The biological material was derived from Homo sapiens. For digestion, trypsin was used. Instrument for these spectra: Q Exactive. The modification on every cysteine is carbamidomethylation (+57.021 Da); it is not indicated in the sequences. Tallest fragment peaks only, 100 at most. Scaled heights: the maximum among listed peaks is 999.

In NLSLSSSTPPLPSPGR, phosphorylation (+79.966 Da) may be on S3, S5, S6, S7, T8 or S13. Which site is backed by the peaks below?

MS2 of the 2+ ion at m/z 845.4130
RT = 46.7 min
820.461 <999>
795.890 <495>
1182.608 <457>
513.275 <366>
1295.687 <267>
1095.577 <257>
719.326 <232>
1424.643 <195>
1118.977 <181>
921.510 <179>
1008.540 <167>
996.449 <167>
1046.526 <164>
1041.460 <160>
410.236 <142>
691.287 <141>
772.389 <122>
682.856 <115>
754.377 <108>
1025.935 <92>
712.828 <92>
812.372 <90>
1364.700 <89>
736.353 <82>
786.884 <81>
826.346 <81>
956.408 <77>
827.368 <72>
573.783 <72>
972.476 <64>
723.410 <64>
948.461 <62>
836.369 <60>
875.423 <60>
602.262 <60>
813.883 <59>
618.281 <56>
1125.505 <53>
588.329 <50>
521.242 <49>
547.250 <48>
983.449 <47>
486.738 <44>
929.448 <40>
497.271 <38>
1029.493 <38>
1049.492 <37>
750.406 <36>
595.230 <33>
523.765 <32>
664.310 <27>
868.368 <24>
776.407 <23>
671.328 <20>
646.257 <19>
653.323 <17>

S3 accounts for y12 at 1182.608 and y13 at 1295.687, which S5 cannot do. Take y11 at 1095.577, y12 at 1182.608 and y13 at 1295.687: this evidence fits S3 and not S6. The ions y11 at 1095.577, y12 at 1182.608 and y13 at 1295.687 fit S3 and not S7. It is on S3, making the peptide NLS(+79.97)LSSSTPPLPSPGR.

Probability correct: 99%
Fragment ions: 410.24 (b4-H3PO4); 497.27 (b5-H3PO4); 513.28 (y5); 671.33 (b7-H3PO4); 682.86 (y14-H3PO4++); 723.41 (y7); 820.46 (y8); 921.51 (y9); 1008.54 (y10); 1095.58 (y11); 1182.61 (y12); 1295.69 (y13); 1364.70 (y14-H3PO4)